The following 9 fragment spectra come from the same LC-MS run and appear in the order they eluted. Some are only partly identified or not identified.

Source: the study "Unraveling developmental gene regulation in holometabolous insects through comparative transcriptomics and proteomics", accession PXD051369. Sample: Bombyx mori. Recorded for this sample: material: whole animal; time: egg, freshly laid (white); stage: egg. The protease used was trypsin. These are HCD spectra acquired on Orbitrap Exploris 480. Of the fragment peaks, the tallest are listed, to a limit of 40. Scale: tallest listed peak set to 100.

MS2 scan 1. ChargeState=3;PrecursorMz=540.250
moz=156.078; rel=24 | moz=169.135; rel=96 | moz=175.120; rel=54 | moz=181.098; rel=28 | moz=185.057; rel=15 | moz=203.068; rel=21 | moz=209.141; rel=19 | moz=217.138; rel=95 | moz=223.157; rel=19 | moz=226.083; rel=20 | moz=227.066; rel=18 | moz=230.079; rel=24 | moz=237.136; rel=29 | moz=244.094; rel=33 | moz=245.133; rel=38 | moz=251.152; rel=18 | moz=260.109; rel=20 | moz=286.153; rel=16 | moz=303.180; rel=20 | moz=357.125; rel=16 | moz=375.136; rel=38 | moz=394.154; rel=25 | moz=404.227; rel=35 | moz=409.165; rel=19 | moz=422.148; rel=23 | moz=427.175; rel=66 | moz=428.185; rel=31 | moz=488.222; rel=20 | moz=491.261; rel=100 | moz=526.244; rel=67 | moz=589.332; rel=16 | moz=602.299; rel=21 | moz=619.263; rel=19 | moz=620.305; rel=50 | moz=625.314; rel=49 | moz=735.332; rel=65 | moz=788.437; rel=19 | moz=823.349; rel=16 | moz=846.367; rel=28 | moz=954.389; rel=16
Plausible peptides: {"SW[Oxidation]HVVMQDESTQR": "uncertain, 45%", "SWH[Oxidation]VVMQDESTQR": "outside chance, 30%", "something else": "outside chance, 25%"}
Too few site-determining ions to place the modification firmly.
Assigned peaks (first sequence):
moz=156.078; rel=24; ann=n/a | moz=169.135; rel=96; ann=n/a | moz=175.120; rel=54; ann=y1 | moz=181.098; rel=28; ann=n/a | moz=185.057; rel=15; ann=n/a | moz=203.068; rel=21; ann=n/a | moz=209.141; rel=19; ann=int(HV-28) | moz=217.138; rel=95; ann=n/a | moz=223.157; rel=19; ann=n/a | moz=226.083; rel=20; ann=n/a | moz=227.066; rel=18; ann=n/a | moz=230.079; rel=24; ann=n/a | moz=237.136; rel=29; ann=int(HV) | moz=244.094; rel=33; ann=int(QD) | moz=245.133; rel=38; ann=n/a | moz=251.152; rel=18; ann=n/a | moz=260.109; rel=20; ann=int(MQ) | moz=286.153; rel=16; ann=y2-17 | moz=303.180; rel=20; ann=y2 | moz=357.125; rel=16; ann=n/a | moz=375.136; rel=38; ann=int(MQD) | moz=394.154; rel=25; ann=n/a | moz=404.227; rel=35; ann=y3 | moz=409.165; rel=19; ann=b3-18 | moz=422.148; rel=23; ann=n/a | moz=427.175; rel=66; ann=b3 | moz=428.185; rel=31; ann=n/a | moz=488.222; rel=20; ann=n/a | moz=491.261; rel=100; ann=y4 | moz=526.244; rel=67; ann=b4 | moz=589.332; rel=16; ann=n/a | moz=602.299; rel=21; ann=y5-18 | moz=619.263; rel=19; ann=n/a | moz=620.305; rel=50; ann=y5 | moz=625.314; rel=49; ann=b5 | moz=735.332; rel=65; ann=y6 | moz=788.437; rel=19; ann=n/a | moz=823.349; rel=16; ann=n/a | moz=846.367; rel=28; ann=y7-17 | moz=954.389; rel=16; ann=n/a

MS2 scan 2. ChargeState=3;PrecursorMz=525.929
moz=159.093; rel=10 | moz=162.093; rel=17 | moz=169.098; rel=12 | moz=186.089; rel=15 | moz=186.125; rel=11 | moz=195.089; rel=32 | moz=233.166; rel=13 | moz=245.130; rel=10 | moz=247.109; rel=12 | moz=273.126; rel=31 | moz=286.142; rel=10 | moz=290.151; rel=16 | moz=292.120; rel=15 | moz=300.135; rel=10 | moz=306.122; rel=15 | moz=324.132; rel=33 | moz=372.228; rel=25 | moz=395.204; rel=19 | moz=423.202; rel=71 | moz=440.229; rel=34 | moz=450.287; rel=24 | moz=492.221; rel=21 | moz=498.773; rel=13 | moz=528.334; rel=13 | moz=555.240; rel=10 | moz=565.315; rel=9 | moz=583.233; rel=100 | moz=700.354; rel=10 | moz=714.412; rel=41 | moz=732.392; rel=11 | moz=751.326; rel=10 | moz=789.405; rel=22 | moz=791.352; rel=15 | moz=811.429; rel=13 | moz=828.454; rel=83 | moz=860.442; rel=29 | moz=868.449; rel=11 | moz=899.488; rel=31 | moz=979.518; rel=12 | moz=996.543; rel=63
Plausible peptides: {"[Delta:H(2)C(2)]-QYGQNVASHDFRK": "outside chance, 35%", "something else": "favoured, 65%"}
Assigned peaks:
moz=159.093; rel=10; ann=n/a | moz=162.093; rel=17; ann=n/a | moz=169.098; rel=12; ann=n/a | moz=186.089; rel=15; ann=n/a | moz=186.125; rel=11; ann=n/a | moz=195.089; rel=32; ann=n/a | moz=233.166; rel=13; ann=n/a | moz=245.130; rel=10; ann=n/a | moz=247.109; rel=12; ann=n/a | moz=273.126; rel=31; ann=n/a | moz=286.142; rel=10; ann=n/a | moz=290.151; rel=16; ann=a2 | moz=292.120; rel=15; ann=n/a | moz=300.135; rel=10; ann=b2-18 | moz=306.122; rel=15; ann=n/a | moz=324.132; rel=33; ann=n/a | moz=372.228; rel=25; ann=n/a | moz=395.204; rel=19; ann=y6^2 | moz=423.202; rel=71; ann=n/a | moz=440.229; rel=34; ann=n/a | moz=450.287; rel=24; ann=y3 | moz=492.221; rel=21; ann=n/a | moz=498.773; rel=13; ann=n/a | moz=528.334; rel=13; ann=n/a | moz=555.240; rel=10; ann=b10-17^2 | moz=565.315; rel=9; ann=y4 | moz=583.233; rel=100; ann=n/a | moz=700.354; rel=10; ann=n/a | moz=714.412; rel=41; ann=n/a | moz=732.392; rel=11; ann=n/a | moz=751.326; rel=10; ann=n/a | moz=789.405; rel=22; ann=y6 | moz=791.352; rel=15; ann=n/a | moz=811.429; rel=13; ann=n/a | moz=828.454; rel=83; ann=n/a | moz=860.442; rel=29; ann=y7 | moz=868.449; rel=11; ann=n/a | moz=899.488; rel=31; ann=n/a | moz=979.518; rel=12; ann=n/a | moz=996.543; rel=63; ann=n/a

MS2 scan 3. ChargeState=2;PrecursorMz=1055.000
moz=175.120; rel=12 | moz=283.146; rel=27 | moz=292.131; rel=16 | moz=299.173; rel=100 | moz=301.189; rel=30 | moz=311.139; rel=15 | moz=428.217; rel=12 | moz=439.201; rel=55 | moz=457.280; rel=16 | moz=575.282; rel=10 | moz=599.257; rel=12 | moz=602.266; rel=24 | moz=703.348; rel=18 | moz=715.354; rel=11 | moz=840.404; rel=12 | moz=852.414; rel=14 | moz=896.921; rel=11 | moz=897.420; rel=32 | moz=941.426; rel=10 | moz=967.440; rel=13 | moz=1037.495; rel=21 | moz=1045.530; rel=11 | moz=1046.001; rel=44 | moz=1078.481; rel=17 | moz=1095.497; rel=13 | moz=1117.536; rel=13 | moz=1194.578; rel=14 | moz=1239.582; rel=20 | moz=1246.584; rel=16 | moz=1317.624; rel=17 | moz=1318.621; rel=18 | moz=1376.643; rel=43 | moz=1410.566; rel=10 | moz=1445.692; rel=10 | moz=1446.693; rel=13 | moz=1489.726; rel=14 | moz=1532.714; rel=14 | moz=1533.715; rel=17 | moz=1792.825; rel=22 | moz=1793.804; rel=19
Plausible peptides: {"FYQYIHDQVGHGAFEP[Oxidation]GK": "outside chance, 35%", "something else": "favoured, 65%"}
Assigned peaks:
moz=175.120; rel=12; ann=n/a | moz=283.146; rel=27; ann=a2 | moz=292.131; rel=16; ann=int(YQ) | moz=299.173; rel=100; ann=y3-18 | moz=301.189; rel=30; ann=n/a | moz=311.139; rel=15; ann=b2 | moz=428.217; rel=12; ann=y4-18 | moz=439.201; rel=55; ann=b3 | moz=457.280; rel=16; ann=n/a | moz=575.282; rel=10; ann=y5-18 | moz=599.257; rel=12; ann=n/a | moz=602.266; rel=24; ann=b4 | moz=703.348; rel=18; ann=y7-18 | moz=715.354; rel=11; ann=b5 | moz=840.404; rel=12; ann=y8-18 | moz=852.414; rel=14; ann=b6 | moz=896.921; rel=11; ann=b15^2 | moz=897.420; rel=32; ann=y9-18 | moz=941.426; rel=10; ann=n/a | moz=967.440; rel=13; ann=b7 | moz=1037.495; rel=21; ann=n/a | moz=1045.530; rel=11; ann=n/a | moz=1046.001; rel=44; ann=prec-18^2 | moz=1078.481; rel=17; ann=b8-17 | moz=1095.497; rel=13; ann=b8 | moz=1117.536; rel=13; ann=n/a | moz=1194.578; rel=14; ann=b9 | moz=1239.582; rel=20; ann=y12-18 | moz=1246.584; rel=16; ann=n/a | moz=1317.624; rel=17; ann=n/a | moz=1318.621; rel=18; ann=n/a | moz=1376.643; rel=43; ann=y13-18 | moz=1410.566; rel=10; ann=n/a | moz=1445.692; rel=10; ann=b12 | moz=1446.693; rel=13; ann=b12 M+1 | moz=1489.726; rel=14; ann=y14-18 | moz=1532.714; rel=14; ann=n/a | moz=1533.715; rel=17; ann=n/a | moz=1792.825; rel=22; ann=b15 | moz=1793.804; rel=19; ann=n/a

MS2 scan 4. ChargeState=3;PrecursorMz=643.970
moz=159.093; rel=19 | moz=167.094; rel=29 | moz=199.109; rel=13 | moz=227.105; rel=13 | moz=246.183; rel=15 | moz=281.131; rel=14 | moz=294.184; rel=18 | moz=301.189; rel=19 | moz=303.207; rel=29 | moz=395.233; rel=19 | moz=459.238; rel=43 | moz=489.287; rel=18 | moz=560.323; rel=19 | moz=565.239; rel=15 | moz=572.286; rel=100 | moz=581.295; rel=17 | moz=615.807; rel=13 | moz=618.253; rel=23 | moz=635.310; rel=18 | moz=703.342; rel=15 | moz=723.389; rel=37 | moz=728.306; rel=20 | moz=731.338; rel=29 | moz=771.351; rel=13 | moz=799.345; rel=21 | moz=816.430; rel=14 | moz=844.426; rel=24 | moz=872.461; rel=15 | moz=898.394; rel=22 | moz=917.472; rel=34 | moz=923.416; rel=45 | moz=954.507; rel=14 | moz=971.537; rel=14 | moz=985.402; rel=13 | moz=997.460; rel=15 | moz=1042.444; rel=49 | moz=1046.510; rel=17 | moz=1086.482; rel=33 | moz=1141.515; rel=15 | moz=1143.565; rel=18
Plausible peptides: {"GSSDDRIIYGD[Dehydrated]STADTFK": "outside chance, 15%", "GSSDDRIIYGDST[Dehydrated]ADTFK": "outside chance, 10%", "GSSDDRIIYGDS[Dehydrated]TADTFK": "outside chance, 10%", "something else": "favoured, 65%"}
Too few site-determining ions to place the modification firmly.
Assigned peaks (first sequence):
moz=159.093; rel=19; ann=n/a | moz=167.094; rel=29; ann=n/a | moz=199.109; rel=13; ann=n/a | moz=227.105; rel=13; ann=n/a | moz=246.183; rel=15; ann=n/a | moz=281.131; rel=14; ann=n/a | moz=294.184; rel=18; ann=y2 | moz=301.189; rel=19; ann=n/a | moz=303.207; rel=29; ann=n/a | moz=395.233; rel=19; ann=y3 | moz=459.238; rel=43; ann=n/a | moz=489.287; rel=18; ann=n/a | moz=560.323; rel=19; ann=n/a | moz=565.239; rel=15; ann=n/a | moz=572.286; rel=100; ann=n/a | moz=581.295; rel=17; ann=y5 | moz=615.807; rel=13; ann=n/a | moz=618.253; rel=23; ann=b6 | moz=635.310; rel=18; ann=n/a | moz=703.342; rel=15; ann=a7 | moz=723.389; rel=37; ann=n/a | moz=728.306; rel=20; ann=n/a | moz=731.338; rel=29; ann=b7 | moz=771.351; rel=13; ann=n/a | moz=799.345; rel=21; ann=n/a | moz=816.430; rel=14; ann=a8 | moz=844.426; rel=24; ann=b8 | moz=872.461; rel=15; ann=n/a | moz=898.394; rel=22; ann=n/a | moz=917.472; rel=34; ann=n/a | moz=923.416; rel=45; ann=y9 | moz=954.507; rel=14; ann=n/a | moz=971.537; rel=14; ann=n/a | moz=985.402; rel=13; ann=n/a | moz=997.460; rel=15; ann=n/a | moz=1042.444; rel=49; ann=n/a | moz=1046.510; rel=17; ann=n/a | moz=1086.482; rel=33; ann=y10 | moz=1141.515; rel=15; ann=n/a | moz=1143.565; rel=18; ann=n/a

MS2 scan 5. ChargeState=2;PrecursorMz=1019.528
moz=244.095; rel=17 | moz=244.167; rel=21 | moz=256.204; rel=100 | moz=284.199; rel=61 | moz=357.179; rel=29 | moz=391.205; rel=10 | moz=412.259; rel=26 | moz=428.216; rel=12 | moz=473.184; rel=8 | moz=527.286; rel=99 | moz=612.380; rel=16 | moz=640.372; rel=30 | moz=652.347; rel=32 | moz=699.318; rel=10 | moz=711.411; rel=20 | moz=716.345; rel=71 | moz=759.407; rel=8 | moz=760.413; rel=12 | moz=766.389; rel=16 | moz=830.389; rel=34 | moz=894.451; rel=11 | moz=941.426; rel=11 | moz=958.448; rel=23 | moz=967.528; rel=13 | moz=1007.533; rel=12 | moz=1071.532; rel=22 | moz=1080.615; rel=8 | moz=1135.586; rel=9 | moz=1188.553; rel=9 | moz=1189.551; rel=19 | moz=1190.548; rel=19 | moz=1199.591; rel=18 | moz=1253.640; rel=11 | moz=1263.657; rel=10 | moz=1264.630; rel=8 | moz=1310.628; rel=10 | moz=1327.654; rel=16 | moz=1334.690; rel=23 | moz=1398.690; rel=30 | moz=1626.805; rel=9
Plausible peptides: {"[Carbamidomethyl]-ILQDIAQQLQNPNNM[Oxidation]PK": "favoured, 75%", "something else": "outside chance, 25%"}
Assigned peaks:
moz=244.095; rel=17; ann=int(QD) | moz=244.167; rel=21; ann=y2 | moz=256.204; rel=100; ann=a2 | moz=284.199; rel=61; ann=b2 | moz=357.179; rel=29; ann=int(LQD) | moz=391.205; rel=10; ann=y3 | moz=412.259; rel=26; ann=b3 | moz=428.216; rel=12; ann=int(QDIA) | moz=473.184; rel=8; ann=int(PNNM[Oxidation]) | moz=527.286; rel=99; ann=b4 | moz=612.380; rel=16; ann=a5 | moz=640.372; rel=30; ann=b5 | moz=652.347; rel=32; ann=y6-64 | moz=699.318; rel=10; ann=y6-17 | moz=711.411; rel=20; ann=b6 | moz=716.345; rel=71; ann=y6 | moz=759.407; rel=8; ann=n/a | moz=760.413; rel=12; ann=n/a | moz=766.389; rel=16; ann=y7-64 | moz=830.389; rel=34; ann=y7 | moz=894.451; rel=11; ann=y8-64 | moz=941.426; rel=11; ann=y8-17 | moz=958.448; rel=23; ann=y8 | moz=967.528; rel=13; ann=b8 | moz=1007.533; rel=12; ann=y9-64 | moz=1071.532; rel=22; ann=y9 | moz=1080.615; rel=8; ann=b9 | moz=1135.586; rel=9; ann=n/a | moz=1188.553; rel=9; ann=n/a | moz=1189.551; rel=19; ann=n/a | moz=1190.548; rel=19; ann=n/a | moz=1199.591; rel=18; ann=y10 | moz=1253.640; rel=11; ann=n/a | moz=1263.657; rel=10; ann=y11-64 | moz=1264.630; rel=8; ann=n/a | moz=1310.628; rel=10; ann=y11-17 | moz=1327.654; rel=16; ann=y11 | moz=1334.690; rel=23; ann=y12-64 | moz=1398.690; rel=30; ann=y12 | moz=1626.805; rel=9; ann=y14

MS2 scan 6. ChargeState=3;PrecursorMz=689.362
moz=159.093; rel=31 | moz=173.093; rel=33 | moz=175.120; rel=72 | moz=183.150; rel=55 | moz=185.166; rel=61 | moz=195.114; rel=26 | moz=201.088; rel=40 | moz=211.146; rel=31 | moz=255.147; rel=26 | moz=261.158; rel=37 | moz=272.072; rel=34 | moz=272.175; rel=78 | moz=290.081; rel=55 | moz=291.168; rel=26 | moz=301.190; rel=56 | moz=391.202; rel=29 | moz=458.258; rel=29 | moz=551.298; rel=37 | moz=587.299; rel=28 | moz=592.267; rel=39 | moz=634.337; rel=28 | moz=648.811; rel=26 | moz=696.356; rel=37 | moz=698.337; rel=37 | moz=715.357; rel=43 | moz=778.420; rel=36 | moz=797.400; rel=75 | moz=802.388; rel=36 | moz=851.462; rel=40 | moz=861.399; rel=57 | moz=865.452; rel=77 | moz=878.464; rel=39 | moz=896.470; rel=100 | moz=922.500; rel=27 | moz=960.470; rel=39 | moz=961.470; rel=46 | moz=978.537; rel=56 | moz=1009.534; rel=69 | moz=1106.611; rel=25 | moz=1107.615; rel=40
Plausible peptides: {"IVSMH[Carbamidomethyl]ALSPIVYM[Oxidation]NYVR": "outside chance, 20%", "[Carbamidomethyl]-IVSMHALSPIVYM[Oxidation]NYVR": "outside chance, 15%", "something else": "favoured, 65%"}
Too few site-determining ions to place the modification firmly.
Assigned peaks (first sequence):
moz=159.093; rel=31; ann=n/a | moz=173.093; rel=33; ann=n/a | moz=175.120; rel=72; ann=y1 | moz=183.150; rel=55; ann=n/a | moz=185.166; rel=61; ann=a2 | moz=195.114; rel=26; ann=n/a | moz=201.088; rel=40; ann=n/a | moz=211.146; rel=31; ann=n/a | moz=255.147; rel=26; ann=n/a | moz=261.158; rel=37; ann=n/a | moz=272.072; rel=34; ann=n/a | moz=272.175; rel=78; ann=n/a | moz=290.081; rel=55; ann=n/a | moz=291.168; rel=26; ann=n/a | moz=301.190; rel=56; ann=n/a | moz=391.202; rel=29; ann=n/a | moz=458.258; rel=29; ann=n/a | moz=551.298; rel=37; ann=y4 | moz=587.299; rel=28; ann=n/a | moz=592.267; rel=39; ann=n/a | moz=634.337; rel=28; ann=y5-64 | moz=648.811; rel=26; ann=n/a | moz=696.356; rel=37; ann=b6 | moz=698.337; rel=37; ann=y5 | moz=715.357; rel=43; ann=n/a | moz=778.420; rel=36; ann=n/a | moz=797.400; rel=75; ann=y6-64 | moz=802.388; rel=36; ann=n/a | moz=851.462; rel=40; ann=n/a | moz=861.399; rel=57; ann=y6 | moz=865.452; rel=77; ann=n/a | moz=878.464; rel=39; ann=b8-18 | moz=896.470; rel=100; ann=b8 | moz=922.500; rel=27; ann=n/a | moz=960.470; rel=39; ann=y7 | moz=961.470; rel=46; ann=y7 M+1 | moz=978.537; rel=56; ann=n/a | moz=1009.534; rel=69; ann=n/a | moz=1106.611; rel=25; ann=b10 | moz=1107.615; rel=40; ann=n/a

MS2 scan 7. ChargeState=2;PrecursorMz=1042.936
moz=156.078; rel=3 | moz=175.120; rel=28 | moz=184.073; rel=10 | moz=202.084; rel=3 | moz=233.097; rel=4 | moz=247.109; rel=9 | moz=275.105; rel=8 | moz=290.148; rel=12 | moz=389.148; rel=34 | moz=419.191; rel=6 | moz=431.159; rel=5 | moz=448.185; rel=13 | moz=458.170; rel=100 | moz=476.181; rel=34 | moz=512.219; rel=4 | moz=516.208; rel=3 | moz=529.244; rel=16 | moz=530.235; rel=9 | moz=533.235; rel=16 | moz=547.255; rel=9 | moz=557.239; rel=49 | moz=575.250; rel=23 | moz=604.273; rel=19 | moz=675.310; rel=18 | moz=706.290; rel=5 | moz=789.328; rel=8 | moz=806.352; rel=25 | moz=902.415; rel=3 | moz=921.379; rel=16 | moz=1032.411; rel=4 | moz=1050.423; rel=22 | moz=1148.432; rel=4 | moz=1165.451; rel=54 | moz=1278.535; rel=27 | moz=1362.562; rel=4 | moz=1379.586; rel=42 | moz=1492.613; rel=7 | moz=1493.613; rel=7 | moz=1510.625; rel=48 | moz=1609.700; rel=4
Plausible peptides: {"[Glu->pyro-Glu]-EYNSVMTLDEDMAANEDR": "favoured, 75%", "something else": "outside chance, 25%"}
Assigned peaks:
moz=156.078; rel=3; ann=n/a | moz=175.120; rel=28; ann=y1 | moz=184.073; rel=10; ann=int(NS-18) | moz=202.084; rel=3; ann=int(NS) | moz=233.097; rel=4; ann=int(MT) | moz=247.109; rel=9; ann=a2 | moz=275.105; rel=8; ann=b2 | moz=290.148; rel=12; ann=y2 | moz=389.148; rel=34; ann=b3 | moz=419.191; rel=6; ann=y3 | moz=431.159; rel=5; ann=n/a | moz=448.185; rel=13; ann=a4 | moz=458.170; rel=100; ann=b4-18 | moz=476.181; rel=34; ann=b4 | moz=512.219; rel=4; ann=n/a | moz=516.208; rel=3; ann=y4-17 | moz=529.244; rel=16; ann=n/a | moz=530.235; rel=9; ann=n/a | moz=533.235; rel=16; ann=y4 | moz=547.255; rel=9; ann=a5 | moz=557.239; rel=49; ann=b5-18 | moz=575.250; rel=23; ann=b5 | moz=604.273; rel=19; ann=y5 | moz=675.310; rel=18; ann=y6 | moz=706.290; rel=5; ann=b6 | moz=789.328; rel=8; ann=b7-18 | moz=806.352; rel=25; ann=y7 | moz=902.415; rel=3; ann=b8-18 | moz=921.379; rel=16; ann=y8 | moz=1032.411; rel=4; ann=y9-18 | moz=1050.423; rel=22; ann=y9 | moz=1148.432; rel=4; ann=y10-17 | moz=1165.451; rel=54; ann=y10 | moz=1278.535; rel=27; ann=y11 | moz=1362.562; rel=4; ann=y12-17 | moz=1379.586; rel=42; ann=y12 | moz=1492.613; rel=7; ann=y13-18 | moz=1493.613; rel=7; ann=y13-18 M+1 | moz=1510.625; rel=48; ann=y13 | moz=1609.700; rel=4; ann=y14

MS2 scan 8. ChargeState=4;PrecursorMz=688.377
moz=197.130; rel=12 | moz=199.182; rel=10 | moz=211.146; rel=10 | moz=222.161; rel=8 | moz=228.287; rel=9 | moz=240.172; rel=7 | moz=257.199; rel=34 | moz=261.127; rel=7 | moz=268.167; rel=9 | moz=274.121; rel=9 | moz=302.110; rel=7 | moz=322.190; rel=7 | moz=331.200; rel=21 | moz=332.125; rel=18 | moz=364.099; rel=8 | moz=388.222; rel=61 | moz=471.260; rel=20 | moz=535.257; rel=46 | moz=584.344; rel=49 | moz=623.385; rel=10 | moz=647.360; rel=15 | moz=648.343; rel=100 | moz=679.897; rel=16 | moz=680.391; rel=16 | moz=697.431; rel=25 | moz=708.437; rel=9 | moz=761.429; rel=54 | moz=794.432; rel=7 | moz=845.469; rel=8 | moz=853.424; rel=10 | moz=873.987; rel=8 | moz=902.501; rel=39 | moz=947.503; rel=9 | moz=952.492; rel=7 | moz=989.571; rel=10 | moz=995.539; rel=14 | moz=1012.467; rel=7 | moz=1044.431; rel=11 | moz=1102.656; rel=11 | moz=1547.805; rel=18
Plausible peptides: {"KKPVALLMH[Carbamidomethyl]GLLGSADDWLLM[Oxidation]GPSK": "outside chance, 30%", "KKPVALLM[Carbamidomethyl]HGLLGSADDWLLM[Oxidation]GPSK": "outside chance, 5%", "something else": "favoured, 65%"}
Too few site-determining ions to place the modification firmly.
Assigned peaks (first sequence):
moz=197.130; rel=12; ann=int(PV) | moz=199.182; rel=10; ann=n/a | moz=211.146; rel=10; ann=n/a | moz=222.161; rel=8; ann=n/a | moz=228.287; rel=9; ann=n/a | moz=240.172; rel=7; ann=b2-17 | moz=257.199; rel=34; ann=b2 | moz=261.127; rel=7; ann=int(LM[Oxidation]) | moz=268.167; rel=9; ann=int(PVA) | moz=274.121; rel=9; ann=n/a | moz=302.110; rel=7; ann=n/a | moz=322.190; rel=7; ann=n/a | moz=331.200; rel=21; ann=y3 | moz=332.125; rel=18; ann=n/a | moz=364.099; rel=8; ann=n/a | moz=388.222; rel=61; ann=y4 | moz=471.260; rel=20; ann=y5-64 | moz=535.257; rel=46; ann=y5 | moz=584.344; rel=49; ann=y6-64 | moz=623.385; rel=10; ann=b11^2 | moz=647.360; rel=15; ann=n/a | moz=648.343; rel=100; ann=y6 | moz=679.897; rel=16; ann=n/a | moz=680.391; rel=16; ann=n/a | moz=697.431; rel=25; ann=y7-64 | moz=708.437; rel=9; ann=b13^2 | moz=761.429; rel=54; ann=y7 | moz=794.432; rel=7; ann=n/a | moz=845.469; rel=8; ann=n/a | moz=853.424; rel=10; ann=n/a | moz=873.987; rel=8; ann=n/a | moz=902.501; rel=39; ann=b17^2 | moz=947.503; rel=9; ann=y8 | moz=952.492; rel=7; ann=n/a | moz=989.571; rel=10; ann=n/a | moz=995.539; rel=14; ann=b18^2 | moz=1012.467; rel=7; ann=n/a | moz=1044.431; rel=11; ann=n/a | moz=1102.656; rel=11; ann=n/a | moz=1547.805; rel=18; ann=n/a

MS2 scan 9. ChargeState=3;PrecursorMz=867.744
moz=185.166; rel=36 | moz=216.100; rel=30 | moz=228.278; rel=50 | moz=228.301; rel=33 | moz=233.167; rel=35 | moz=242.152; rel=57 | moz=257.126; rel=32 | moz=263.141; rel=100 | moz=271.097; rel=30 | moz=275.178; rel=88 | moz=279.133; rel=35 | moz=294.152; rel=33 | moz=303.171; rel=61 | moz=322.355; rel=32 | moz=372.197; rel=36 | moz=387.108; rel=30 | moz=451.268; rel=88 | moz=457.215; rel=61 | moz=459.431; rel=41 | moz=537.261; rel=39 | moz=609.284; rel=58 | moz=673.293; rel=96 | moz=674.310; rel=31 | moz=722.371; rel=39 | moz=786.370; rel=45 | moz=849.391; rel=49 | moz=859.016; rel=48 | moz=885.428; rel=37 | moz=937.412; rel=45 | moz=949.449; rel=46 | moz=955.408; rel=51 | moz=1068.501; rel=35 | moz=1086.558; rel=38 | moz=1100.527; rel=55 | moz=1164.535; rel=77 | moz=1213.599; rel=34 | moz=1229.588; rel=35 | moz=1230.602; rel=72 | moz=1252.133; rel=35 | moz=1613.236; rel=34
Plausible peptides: {"[Acetyl]-LFSFSESDLQQLSQYISEYM[Oxidation]K": "probable, 85%", "something else": "outside chance, 15%"}
Calculated mass: 2600.1992 Da
Assigned peaks:
moz=185.166; rel=36; ann=n/a | moz=216.100; rel=30; ann=n/a | moz=228.278; rel=50; ann=n/a | moz=228.301; rel=33; ann=n/a | moz=233.167; rel=35; ann=n/a | moz=242.152; rel=57; ann=n/a | moz=257.126; rel=32; ann=n/a | moz=263.141; rel=100; ann=n/a | moz=271.097; rel=30; ann=n/a | moz=275.178; rel=88; ann=a2 | moz=279.133; rel=35; ann=n/a | moz=294.152; rel=33; ann=y2 | moz=303.171; rel=61; ann=b2 | moz=322.355; rel=32; ann=n/a | moz=372.197; rel=36; ann=b3-18 | moz=387.108; rel=30; ann=n/a | moz=451.268; rel=88; ann=n/a | moz=457.215; rel=61; ann=y3 | moz=459.431; rel=41; ann=n/a | moz=537.261; rel=39; ann=n/a | moz=609.284; rel=58; ann=n/a | moz=673.293; rel=96; ann=y5 | moz=674.310; rel=31; ann=n/a | moz=722.371; rel=39; ann=n/a | moz=786.370; rel=45; ann=y6 | moz=849.391; rel=49; ann=n/a | moz=859.016; rel=48; ann=n/a | moz=885.428; rel=37; ann=n/a | moz=937.412; rel=45; ann=b8-18 | moz=949.449; rel=46; ann=y7 | moz=955.408; rel=51; ann=b8 | moz=1068.501; rel=35; ann=b9 | moz=1086.558; rel=38; ann=n/a | moz=1100.527; rel=55; ann=n/a | moz=1164.535; rel=77; ann=y9 | moz=1213.599; rel=34; ann=n/a | moz=1229.588; rel=35; ann=n/a | moz=1230.602; rel=72; ann=n/a | moz=1252.133; rel=35; ann=n/a | moz=1613.236; rel=34; ann=n/a